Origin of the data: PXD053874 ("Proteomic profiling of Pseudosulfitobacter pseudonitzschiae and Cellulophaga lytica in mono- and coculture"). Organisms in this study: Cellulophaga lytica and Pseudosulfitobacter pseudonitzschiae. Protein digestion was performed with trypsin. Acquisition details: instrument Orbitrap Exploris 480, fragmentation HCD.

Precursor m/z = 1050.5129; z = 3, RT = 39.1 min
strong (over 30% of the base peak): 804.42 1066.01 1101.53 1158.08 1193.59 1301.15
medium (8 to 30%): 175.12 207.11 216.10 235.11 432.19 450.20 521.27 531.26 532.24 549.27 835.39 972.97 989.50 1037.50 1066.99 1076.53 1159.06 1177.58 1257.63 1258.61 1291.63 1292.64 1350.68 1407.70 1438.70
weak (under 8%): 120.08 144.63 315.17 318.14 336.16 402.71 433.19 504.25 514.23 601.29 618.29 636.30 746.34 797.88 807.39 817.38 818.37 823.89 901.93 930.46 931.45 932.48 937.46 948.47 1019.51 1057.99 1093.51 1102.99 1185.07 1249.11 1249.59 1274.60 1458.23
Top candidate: unidentified
Measured neutral mass: 3148.517 Da